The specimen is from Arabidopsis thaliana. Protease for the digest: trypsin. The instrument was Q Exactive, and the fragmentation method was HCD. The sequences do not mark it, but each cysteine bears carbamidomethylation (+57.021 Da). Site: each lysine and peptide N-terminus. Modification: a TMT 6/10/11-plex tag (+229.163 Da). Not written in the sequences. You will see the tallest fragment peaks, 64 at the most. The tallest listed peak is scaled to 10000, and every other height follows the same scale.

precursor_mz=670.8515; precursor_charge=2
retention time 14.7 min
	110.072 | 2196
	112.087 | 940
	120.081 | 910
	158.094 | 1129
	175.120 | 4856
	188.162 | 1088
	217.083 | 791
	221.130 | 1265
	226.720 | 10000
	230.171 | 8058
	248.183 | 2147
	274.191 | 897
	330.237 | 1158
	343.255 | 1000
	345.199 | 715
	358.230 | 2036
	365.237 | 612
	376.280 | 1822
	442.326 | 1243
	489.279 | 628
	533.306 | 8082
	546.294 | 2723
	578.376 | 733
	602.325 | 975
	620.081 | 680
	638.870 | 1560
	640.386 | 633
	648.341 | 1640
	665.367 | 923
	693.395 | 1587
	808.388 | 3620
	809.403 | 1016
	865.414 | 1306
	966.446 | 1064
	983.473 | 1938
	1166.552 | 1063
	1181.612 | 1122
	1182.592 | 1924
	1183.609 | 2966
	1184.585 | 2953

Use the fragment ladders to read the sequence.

Precursor m/z 670.8515, charge 2+, neutral mass 1339.688 Da.

y series from the C-terminal end, starting value H2O + H+ (19.018):
y1 175.120: +156.102 = R
y2 274.191: +99.071 = V
y ion 533.306: +259.115 = a gap (could be C(+57.02) + V, or M + Q, in either order)
y ion 648.341: +115.035 = a mass that would fit D
y ion 983.473: +335.132 = residues not identified by this step
Remainder from the last y ion to MH+: 357.22 = Q with the terminal +229.16

b series read N-terminus first; origin at a proton (1.007):
b1 358.230: +357.223 = Q with the terminal +229.16
b3 546.294: +188.064 = a gap (could be G + M, or S + T, in either order)
b5 808.388: +262.094 = a gap (could be D + F, or M + M, in either order)
b6 865.414: +57.026 = G
b7 966.446: +101.032 = T
Subtracting water and the last b ion from MH+: 356.24 = residues not identified by this step

From b 546.294, y 648.341 and the neutral mass: 147.07 = F
From b 966.446, y 274.191 and the neutral mass: 101.07 = T

Putting the steps together: Q{188.064}F{115.035}GTTVR. This is not a full sequence.

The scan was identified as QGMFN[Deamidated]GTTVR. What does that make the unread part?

188.064 = GM (calculated 188.062)
115.035 = N[Deamidated] (calculated 115.027)
The whole peptide comes to 1339.676 Da, against 1339.688 measured.

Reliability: confident
Fragment matches:
* 112.087 = immonium R-NH3
* 120.081 = immonium F
* 158.094 = y1-NH3
* 175.120 = y1
* 230.171 = tag ion
* 274.191 = y2
* 330.237 = a1
* 358.230 = b1
* 533.306 = y5
* 546.294 = b3
* 648.341 = y6
* 808.388 = b5
* 809.403 = b5 13C
* 865.414 = b6
* 966.446 = b7
* 983.473 = y9